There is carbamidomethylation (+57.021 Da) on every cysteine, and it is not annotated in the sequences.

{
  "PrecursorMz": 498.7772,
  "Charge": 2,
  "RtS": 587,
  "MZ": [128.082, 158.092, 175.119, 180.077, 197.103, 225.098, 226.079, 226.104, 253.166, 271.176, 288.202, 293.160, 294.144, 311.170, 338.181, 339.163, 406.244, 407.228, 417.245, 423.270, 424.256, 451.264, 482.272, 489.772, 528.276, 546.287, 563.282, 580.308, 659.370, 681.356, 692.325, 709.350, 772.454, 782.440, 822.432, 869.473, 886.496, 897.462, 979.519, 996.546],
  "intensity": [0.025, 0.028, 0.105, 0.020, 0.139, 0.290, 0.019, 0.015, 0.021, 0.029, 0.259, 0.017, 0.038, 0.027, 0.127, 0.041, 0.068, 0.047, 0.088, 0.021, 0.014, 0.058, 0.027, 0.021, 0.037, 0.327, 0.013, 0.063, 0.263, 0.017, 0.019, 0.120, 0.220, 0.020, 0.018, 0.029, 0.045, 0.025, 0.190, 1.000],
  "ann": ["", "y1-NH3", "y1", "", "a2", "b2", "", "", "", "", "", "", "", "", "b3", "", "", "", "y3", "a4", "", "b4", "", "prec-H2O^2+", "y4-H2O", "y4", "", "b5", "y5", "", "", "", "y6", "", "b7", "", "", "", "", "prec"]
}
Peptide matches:
1) HSLLELER (confidence 0.50)
2) HSLLEELR (confidence 0.50)
Measured neutral mass: 995.540 Da

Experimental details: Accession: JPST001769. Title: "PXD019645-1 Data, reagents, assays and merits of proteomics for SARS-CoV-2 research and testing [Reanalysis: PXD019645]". Peptides were generated by digestion with trypsin. Acquired on Orbitrap Fusion Lumos.